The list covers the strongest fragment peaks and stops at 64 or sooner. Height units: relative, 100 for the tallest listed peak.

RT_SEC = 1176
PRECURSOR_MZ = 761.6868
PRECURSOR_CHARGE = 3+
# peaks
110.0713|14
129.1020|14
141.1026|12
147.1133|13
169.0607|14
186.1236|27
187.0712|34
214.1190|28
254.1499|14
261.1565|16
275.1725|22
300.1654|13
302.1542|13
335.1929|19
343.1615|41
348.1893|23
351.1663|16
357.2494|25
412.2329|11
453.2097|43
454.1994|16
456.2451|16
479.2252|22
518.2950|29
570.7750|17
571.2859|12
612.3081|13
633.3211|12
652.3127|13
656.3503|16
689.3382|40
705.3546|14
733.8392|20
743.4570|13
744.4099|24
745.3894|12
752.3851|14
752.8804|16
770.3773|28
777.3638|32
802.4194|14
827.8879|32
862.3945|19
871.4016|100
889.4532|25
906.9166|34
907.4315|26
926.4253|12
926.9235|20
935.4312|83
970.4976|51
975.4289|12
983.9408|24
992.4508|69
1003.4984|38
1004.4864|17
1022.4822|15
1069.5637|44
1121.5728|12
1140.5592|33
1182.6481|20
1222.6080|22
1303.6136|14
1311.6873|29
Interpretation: EGLNGASTSYYHNSIGGYHGAK
Match confidence: 99%
Modifications: none; Molecular formula: C99H143N29O34; Matched intensity: 53%; Bond coverage: 17 of 21; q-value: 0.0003; Protein's organism: Cellulophaga lytica; Order not fixed by the main ion series: E1-G2, G16-Y18, G20-A21
Peak identities: y1 147.1133, y3 275.1725, y4 412.2329, y7 689.3382, y8 802.4194, y9 889.4532, y10 1003.4984, y11 1140.5592, y11^2 570.7750, y12 1303.6136, y12^2 652.3127, y13^2 733.8392, y14^2 777.3638, y15^2 827.8879, y16^2 871.4016, y17^2 906.9166, y18^2 935.4312, y19^2 992.4508, b2 187.0712, y1-18 129.1020, y16-18^2 862.3945, y18-18^2 926.4253, y18-17^2 926.9235, y19-17^2 983.9408, b2-18 169.0607, b5-18 453.2097, b5-17 454.1994, immonium H 110.0713

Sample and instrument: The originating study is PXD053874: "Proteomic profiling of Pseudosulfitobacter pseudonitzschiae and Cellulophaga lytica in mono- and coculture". Species listed for the study: Cellulophaga lytica and Pseudosulfitobacter pseudonitzschiae. Protease for the digest: trypsin. Fragmentation: HCD; instrument: Orbitrap Exploris 480.